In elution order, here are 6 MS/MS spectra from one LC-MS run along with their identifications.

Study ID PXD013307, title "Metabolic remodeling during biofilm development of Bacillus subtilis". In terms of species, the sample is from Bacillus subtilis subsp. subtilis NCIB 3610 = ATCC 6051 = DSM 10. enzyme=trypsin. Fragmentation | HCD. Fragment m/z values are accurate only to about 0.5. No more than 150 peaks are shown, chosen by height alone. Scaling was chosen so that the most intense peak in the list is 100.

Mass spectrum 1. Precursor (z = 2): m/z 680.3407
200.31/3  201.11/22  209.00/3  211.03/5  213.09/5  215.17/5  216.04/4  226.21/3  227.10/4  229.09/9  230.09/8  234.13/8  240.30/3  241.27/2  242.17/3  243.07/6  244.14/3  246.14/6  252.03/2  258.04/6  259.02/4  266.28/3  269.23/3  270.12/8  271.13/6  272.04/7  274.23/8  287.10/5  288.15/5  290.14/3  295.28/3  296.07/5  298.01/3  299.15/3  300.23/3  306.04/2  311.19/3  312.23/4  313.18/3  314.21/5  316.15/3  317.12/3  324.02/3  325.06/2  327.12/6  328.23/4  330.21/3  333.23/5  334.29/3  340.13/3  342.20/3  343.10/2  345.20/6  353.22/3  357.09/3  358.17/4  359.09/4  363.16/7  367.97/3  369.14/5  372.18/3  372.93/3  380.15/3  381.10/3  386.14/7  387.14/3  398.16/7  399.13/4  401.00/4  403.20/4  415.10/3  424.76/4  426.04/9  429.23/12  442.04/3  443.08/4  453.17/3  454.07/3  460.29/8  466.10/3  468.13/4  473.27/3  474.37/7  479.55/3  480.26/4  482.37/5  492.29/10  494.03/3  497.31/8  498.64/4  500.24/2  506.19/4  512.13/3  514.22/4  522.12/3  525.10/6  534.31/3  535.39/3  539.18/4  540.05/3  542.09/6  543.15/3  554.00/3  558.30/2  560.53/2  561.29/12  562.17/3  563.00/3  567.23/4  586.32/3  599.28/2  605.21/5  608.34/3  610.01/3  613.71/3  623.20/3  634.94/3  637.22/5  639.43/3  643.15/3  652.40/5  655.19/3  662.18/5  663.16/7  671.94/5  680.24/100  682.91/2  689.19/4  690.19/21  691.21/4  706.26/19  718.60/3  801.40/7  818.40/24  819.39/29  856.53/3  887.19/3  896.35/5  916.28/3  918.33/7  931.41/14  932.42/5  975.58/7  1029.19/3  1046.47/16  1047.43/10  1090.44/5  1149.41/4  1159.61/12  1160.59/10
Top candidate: AEIDLQESAEVR
Match confidence: 0.99
Marked peaks:
274.23	y2
403.20	y3
561.29	y5
690.19	y6
818.40	y7
931.41	y8
1046.47	y9
1159.61	y10
201.11	b2
314.21	b3
429.23	b4
562.17	y5 isotope
691.21	y6 isotope
932.42	y8 isotope
1047.43	y9 isotope
1160.59	y10 isotope

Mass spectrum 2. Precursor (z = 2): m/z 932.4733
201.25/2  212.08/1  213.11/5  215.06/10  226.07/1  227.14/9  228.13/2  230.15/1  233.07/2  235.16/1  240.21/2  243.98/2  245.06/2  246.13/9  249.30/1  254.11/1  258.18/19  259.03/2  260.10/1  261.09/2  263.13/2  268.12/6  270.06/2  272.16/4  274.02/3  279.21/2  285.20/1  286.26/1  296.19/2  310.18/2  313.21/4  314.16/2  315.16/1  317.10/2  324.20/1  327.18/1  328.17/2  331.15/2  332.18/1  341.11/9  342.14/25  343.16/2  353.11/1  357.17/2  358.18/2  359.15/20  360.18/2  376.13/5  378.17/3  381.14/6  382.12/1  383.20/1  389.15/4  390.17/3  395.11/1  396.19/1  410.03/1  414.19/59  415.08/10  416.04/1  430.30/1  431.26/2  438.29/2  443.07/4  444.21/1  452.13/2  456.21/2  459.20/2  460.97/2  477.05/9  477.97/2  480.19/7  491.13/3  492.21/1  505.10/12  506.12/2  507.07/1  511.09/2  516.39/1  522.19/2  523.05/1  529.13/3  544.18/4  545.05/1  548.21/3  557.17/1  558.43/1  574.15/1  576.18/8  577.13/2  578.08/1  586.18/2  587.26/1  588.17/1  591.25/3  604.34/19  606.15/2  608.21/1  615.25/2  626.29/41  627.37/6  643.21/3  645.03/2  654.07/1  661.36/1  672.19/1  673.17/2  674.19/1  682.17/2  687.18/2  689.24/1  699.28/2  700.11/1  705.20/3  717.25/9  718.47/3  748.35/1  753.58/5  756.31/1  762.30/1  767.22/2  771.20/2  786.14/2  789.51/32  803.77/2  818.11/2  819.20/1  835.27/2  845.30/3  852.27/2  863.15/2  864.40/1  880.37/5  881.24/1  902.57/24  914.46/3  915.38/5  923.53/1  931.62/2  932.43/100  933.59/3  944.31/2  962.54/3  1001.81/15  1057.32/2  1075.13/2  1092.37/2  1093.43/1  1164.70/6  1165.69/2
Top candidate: SGLTPEDYVIYPDPAVK
Match confidence: 0.99
Marked peaks:
246.13	y2
414.19	y4
626.29	y6
789.51	y7
902.57	y8
1001.81	y9
1164.70	y10
753.58	y13++
258.18	b3
359.15	b4
456.21	b5
962.54	b9
240.21	b3-H2O
341.11	b4-H2O
438.29	b5-H2O
230.15	a3
360.18	b4 isotope
415.08	y4 isotope
627.37	y6 isotope
1165.69	y10 isotope

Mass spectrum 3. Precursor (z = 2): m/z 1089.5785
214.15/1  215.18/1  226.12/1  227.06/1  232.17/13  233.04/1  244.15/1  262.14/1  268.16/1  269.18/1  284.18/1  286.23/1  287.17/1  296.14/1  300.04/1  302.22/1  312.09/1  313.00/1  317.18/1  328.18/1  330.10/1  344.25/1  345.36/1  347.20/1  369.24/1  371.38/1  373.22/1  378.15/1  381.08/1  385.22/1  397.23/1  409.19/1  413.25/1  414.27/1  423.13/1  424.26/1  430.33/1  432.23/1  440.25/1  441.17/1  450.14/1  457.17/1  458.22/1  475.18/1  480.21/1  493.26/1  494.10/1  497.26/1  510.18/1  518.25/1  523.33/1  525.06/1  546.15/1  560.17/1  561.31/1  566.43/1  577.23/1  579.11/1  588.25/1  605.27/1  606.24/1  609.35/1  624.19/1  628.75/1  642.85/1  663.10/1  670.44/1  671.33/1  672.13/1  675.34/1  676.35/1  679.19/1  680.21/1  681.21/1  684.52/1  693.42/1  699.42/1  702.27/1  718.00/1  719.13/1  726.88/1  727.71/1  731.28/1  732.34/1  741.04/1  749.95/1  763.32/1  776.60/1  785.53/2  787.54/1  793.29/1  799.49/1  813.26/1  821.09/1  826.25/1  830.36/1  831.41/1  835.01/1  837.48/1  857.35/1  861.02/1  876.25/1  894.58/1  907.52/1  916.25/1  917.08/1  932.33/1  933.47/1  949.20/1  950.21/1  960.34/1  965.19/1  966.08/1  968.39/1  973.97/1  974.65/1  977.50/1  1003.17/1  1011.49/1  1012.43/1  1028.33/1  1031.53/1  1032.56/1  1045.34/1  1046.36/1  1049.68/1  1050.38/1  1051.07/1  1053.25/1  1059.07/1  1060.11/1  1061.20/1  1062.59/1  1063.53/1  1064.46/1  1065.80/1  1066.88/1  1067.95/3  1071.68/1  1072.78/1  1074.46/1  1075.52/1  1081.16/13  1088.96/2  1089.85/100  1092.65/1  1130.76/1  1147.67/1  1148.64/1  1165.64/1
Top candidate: RSTIFPQFIGHTIAVYDGR
Match confidence: 0.99
Marked peaks:
232.17	y2
347.20	y3
510.18	y4
609.35	y5
680.21	y6
894.58	y8
1031.53	y9
787.54	y14++
861.02	y15++
1011.49	y18++
244.15	b2
458.22	b4
605.27	b5
830.36	b7
977.50	b8
1147.67	b10
785.53	b14++
215.18	y2-NH3
227.06	b2-NH3
441.17	b4-NH3
588.25	b5-NH3
430.33	a4
577.23	a5
1062.59	a9
606.24	b5 isotope
681.21	y6 isotope
831.41	b7 isotope
1032.56	y9 isotope
1148.64	b10 isotope

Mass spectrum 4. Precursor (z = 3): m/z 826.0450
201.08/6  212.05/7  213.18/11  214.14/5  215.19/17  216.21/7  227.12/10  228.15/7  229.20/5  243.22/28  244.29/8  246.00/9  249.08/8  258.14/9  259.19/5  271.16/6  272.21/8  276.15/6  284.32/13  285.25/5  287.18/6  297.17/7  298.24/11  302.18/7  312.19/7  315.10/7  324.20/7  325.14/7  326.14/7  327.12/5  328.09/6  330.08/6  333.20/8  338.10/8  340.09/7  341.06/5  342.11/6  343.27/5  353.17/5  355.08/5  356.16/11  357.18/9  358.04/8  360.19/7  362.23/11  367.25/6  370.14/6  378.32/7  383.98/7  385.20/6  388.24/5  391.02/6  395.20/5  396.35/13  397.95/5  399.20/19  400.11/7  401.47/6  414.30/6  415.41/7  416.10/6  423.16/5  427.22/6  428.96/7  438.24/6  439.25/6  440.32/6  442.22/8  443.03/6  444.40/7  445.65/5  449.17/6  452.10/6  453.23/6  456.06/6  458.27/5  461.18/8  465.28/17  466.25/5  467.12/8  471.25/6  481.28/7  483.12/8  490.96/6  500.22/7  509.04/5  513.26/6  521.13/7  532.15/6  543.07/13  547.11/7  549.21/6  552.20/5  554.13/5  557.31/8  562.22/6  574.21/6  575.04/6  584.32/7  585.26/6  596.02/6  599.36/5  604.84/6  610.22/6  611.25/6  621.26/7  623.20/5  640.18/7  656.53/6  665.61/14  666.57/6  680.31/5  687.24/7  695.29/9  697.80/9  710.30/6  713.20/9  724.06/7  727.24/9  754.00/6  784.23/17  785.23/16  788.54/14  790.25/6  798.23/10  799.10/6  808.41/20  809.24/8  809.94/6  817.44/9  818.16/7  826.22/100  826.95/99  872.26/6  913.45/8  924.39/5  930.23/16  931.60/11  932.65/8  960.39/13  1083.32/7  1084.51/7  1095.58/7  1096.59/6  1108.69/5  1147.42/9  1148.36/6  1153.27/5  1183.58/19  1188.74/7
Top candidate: HEEM(+15.99)PTMGFAPDADFPIINAEK
Match confidence: 0.95
Marked peaks:
276.15	y2
461.18	y4
574.21	y5
687.24	y6
784.23	y7
931.60	y8
665.61	y12++
543.07	b4
640.18	b5
872.26	b7
465.28	b8++
1147.42	b10
680.31	b12++
932.65	y8 isotope
1148.36	b10 isotope

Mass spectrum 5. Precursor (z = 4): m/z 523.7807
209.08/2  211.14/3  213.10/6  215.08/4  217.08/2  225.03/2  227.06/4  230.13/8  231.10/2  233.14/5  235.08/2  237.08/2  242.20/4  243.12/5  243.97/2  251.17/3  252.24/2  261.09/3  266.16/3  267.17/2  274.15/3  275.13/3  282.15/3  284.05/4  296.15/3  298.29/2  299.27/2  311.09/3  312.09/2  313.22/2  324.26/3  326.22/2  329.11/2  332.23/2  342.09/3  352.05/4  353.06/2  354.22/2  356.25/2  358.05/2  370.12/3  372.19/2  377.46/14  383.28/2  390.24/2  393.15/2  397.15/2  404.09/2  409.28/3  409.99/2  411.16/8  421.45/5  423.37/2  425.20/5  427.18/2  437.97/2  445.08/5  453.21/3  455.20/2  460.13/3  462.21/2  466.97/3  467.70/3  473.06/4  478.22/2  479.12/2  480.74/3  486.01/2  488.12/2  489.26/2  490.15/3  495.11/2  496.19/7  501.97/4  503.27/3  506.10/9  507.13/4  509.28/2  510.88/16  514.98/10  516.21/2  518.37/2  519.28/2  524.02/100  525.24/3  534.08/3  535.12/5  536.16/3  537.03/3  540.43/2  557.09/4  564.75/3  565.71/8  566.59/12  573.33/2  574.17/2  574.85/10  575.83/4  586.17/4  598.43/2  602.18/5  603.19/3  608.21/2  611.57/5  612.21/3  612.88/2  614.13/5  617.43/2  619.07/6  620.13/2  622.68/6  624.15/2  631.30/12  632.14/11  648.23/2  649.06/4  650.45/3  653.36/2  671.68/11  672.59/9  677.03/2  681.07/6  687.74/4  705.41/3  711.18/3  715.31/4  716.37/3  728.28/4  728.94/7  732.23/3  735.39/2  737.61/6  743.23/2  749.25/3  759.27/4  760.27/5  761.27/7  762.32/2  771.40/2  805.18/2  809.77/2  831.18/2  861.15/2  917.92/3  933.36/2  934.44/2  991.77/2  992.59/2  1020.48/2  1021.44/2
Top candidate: DNFLELVLQSYVHHIHK
Match confidence: 0.99
Marked peaks:
671.68	y5
510.88	y8++
574.85	y9++
631.30	y10++
421.45	y10+++
681.07	y11++
737.61	y12++
230.13	b2
377.46	b3
473.06	b8++

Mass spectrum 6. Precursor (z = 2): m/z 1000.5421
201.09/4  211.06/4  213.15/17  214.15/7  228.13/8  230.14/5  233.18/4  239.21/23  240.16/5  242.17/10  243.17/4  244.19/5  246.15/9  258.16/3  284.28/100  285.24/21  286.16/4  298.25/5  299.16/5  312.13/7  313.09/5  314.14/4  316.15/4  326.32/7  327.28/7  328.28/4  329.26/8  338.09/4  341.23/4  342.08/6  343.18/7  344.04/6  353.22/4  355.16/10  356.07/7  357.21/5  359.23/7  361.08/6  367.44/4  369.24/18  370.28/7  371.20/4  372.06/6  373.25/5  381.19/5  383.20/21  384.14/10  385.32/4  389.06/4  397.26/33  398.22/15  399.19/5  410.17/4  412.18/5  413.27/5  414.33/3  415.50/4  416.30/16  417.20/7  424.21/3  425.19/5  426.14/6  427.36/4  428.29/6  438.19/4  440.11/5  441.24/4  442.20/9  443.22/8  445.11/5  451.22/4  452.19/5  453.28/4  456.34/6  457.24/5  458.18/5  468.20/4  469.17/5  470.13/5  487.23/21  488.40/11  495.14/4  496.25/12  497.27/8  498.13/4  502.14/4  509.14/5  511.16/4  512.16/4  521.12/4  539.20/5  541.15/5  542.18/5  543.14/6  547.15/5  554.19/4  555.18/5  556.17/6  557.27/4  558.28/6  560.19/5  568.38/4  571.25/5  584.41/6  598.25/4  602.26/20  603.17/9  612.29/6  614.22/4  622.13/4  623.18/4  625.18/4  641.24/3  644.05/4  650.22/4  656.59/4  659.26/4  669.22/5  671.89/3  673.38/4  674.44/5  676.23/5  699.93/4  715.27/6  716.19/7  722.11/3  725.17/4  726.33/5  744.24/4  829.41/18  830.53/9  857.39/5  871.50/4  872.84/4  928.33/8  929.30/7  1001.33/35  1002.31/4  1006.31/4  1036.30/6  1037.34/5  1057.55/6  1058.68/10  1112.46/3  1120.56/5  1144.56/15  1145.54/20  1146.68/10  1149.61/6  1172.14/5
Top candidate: IAVIVNDMSEVNIDAGLVK
Match confidence: 0.99
Marked peaks:
246.15	y2
359.23	y3
416.30	y4
487.23	y5
602.26	y6
829.41	y8
1057.55	y10
1144.56	y11
284.28	b3
397.26	b4
496.25	b5
228.13	y2-H2O
341.23	y3-H2O
369.24	a4
603.17	y6 isotope
830.53	y8 isotope